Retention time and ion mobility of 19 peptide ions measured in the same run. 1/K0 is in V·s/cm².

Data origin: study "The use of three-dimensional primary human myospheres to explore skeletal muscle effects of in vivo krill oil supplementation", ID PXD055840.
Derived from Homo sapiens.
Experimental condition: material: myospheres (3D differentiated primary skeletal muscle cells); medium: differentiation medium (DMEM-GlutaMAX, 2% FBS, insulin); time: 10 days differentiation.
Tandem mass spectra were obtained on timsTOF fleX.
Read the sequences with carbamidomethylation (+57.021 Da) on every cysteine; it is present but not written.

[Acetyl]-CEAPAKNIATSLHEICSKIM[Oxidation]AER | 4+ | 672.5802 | 24.4 min | 0.889
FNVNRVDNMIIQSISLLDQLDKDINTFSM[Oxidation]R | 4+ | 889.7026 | 42.1 min | 1.052
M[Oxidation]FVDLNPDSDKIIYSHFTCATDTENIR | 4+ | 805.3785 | 32.4 min | 0.978
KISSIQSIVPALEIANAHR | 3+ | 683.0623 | 31.9 min | 0.961
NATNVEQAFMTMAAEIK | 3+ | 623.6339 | 41.8 min | 0.872
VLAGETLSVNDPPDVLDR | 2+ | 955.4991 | 31.0 min | 1.108
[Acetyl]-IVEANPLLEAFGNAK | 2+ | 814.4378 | 33.8 min | 1.042
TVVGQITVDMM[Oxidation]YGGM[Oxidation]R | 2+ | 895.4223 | 30.2 min | 1.071
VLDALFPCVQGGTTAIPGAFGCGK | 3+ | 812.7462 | 38.6 min | 1.035
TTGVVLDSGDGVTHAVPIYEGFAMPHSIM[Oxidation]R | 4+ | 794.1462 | 33.0 min | 1.036
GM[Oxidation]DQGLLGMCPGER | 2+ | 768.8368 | 24.7 min | 0.973
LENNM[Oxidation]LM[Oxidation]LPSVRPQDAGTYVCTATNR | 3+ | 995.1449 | 29.4 min | 1.038
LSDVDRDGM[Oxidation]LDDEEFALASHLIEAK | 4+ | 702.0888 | 35.3 min | 0.919
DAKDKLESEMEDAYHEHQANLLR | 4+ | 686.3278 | 28.4 min | 0.885
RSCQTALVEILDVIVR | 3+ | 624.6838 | 42.0 min | 0.868
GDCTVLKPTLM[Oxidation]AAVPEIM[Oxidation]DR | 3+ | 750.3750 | 28.7 min | 0.892
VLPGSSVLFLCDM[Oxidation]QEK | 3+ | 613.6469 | 33.7 min | 0.897
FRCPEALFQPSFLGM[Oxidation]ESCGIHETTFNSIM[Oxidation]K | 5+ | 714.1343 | 33.7 min | 0.912
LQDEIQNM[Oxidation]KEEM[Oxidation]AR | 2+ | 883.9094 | 9.2 min | 1.021